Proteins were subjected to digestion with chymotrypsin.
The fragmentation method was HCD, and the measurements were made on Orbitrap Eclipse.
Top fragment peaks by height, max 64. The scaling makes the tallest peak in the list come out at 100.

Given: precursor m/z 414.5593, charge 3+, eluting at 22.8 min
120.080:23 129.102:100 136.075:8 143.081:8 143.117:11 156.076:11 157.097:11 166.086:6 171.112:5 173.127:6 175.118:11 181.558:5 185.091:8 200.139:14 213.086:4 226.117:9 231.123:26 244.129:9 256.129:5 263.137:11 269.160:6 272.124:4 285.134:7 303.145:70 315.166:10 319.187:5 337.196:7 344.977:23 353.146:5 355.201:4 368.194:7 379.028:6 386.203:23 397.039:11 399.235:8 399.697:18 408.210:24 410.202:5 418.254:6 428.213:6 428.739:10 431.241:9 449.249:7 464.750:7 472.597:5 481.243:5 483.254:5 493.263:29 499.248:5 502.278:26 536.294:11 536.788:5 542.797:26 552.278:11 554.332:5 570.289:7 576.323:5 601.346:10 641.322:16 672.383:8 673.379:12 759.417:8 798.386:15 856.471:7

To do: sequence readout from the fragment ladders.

Precursor record: m/z 414.5593 | charge 3+ | neutral mass 1240.656 Da.

Reading from the C-terminal end, the y series starts at water plus a proton (19.018):
y1 166.086: +147.068 = F
y2 303.145: +137.059 = H
y3 431.241: +128.096 = K
y4 502.278: +71.037 = A
y5 601.346: +99.068 = V
y6 672.383: +71.037 = A
y7 759.417: +87.034 = S
y8 856.471: +97.054 = P
Going from the last y ion to the whole peptide (MH+): 385.19 = an open gap

From the N-terminus, the b series, with one proton (1.007) as its origin:
b2 143.081: +142.074 = possibly A + A
b4 386.203: +243.122 = maybe D + K, or R + S; order not shown
b5 483.254: +97.051 = P
b6 570.289: +87.035 = S
b7 641.322: +71.033 = A

Together the steps give <gap 142.074><gap 243.122>PSAVAKHF, with each open stretch written as its mass.

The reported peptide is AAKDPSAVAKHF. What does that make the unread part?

142.074 = AA (calculated 142.074)
243.122 = KD (calculated 243.122)
Total: 1240.656 Da calculated, 1240.656 Da from the precursor.

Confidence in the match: very strong
Labelled peaks: [(166.09, "y1"), (303.15, "y2"), (431.24, "y3"), (502.28, "y4"), (601.35, "y5"), (672.38, "y6"), (759.42, "y7"), (856.47, "y8"), (428.74, "y8++"), (143.08, "b2"), (386.20, "b4"), (483.25, "b5"), (570.29, "b6"), (641.32, "b7"), (285.13, "y2-H2O"), (368.19, "b4-H2O"), (185.09, "b4-NH3++"), (552.28, "b6-H2O"), (256.13, "int PSA"), (315.17, "int AKD"), (337.20, "int AKH"), (355.20, "int PSAV"), (428.21, "int KDPS"), (554.33, "int PSAVAK"), (120.08, "imm. F")]